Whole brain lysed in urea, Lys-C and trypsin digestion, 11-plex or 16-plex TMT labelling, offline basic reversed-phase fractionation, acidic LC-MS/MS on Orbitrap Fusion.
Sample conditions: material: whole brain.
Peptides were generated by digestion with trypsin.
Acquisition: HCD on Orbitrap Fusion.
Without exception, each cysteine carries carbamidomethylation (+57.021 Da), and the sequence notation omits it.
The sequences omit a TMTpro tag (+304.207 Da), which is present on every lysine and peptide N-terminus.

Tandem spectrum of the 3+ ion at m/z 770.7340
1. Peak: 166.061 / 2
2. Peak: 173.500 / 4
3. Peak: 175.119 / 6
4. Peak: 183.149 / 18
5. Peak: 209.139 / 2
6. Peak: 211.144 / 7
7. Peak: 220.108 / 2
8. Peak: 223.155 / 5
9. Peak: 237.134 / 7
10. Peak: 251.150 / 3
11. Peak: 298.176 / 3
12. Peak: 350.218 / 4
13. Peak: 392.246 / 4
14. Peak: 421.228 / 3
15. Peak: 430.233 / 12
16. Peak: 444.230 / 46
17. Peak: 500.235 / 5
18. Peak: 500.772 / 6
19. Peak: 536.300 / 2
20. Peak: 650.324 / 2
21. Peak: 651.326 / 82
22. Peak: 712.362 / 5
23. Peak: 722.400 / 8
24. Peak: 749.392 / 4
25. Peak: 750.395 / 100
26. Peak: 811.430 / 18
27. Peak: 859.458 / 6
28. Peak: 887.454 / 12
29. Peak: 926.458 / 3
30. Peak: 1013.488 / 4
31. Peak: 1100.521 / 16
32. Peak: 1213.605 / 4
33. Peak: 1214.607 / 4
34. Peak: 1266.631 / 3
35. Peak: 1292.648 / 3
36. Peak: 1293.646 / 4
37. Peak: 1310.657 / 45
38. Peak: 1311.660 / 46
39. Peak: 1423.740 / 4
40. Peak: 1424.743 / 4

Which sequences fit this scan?
SSGDVHLPISSDVSTFTTR 0.99

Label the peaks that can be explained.
y1 at 175.119, y6 at 712.362, y7 at 811.430, y8 at 926.458, y9 at 1013.488, y10 at 1100.521, y11 at 1213.605, y12 at 1310.657, y13 at 1423.740, b1 at 392.246, b3 at 536.300, b4 at 651.326, b5 at 750.395, b6 at 887.454, b6^2 at 444.230, b7^2 at 500.772, y12-H2O at 1292.648, a5 at 722.400, a6 at 859.458, int(LP-CO) at 183.149, int(VH-CO) at 209.139, int(LP) at 211.144, int(HL-CO) at 223.155, int(VH) at 237.134, int(HL) at 251.150, int(PIS) at 298.176, int(VHL) at 350.218, int(PISSD) at 500.235, y11 M+1 at 1214.607, y12-H2O M+1 at 1293.646, y12 M+1 at 1311.660, y13 M+1 at 1424.743

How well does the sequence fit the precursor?
The theoretical m/z is 770.7347, which gives an error of -1.0 ppm.

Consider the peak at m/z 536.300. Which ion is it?
m/z 536.300 corresponds to b3, i.e. the first 3 residues (SSG), charge 1+.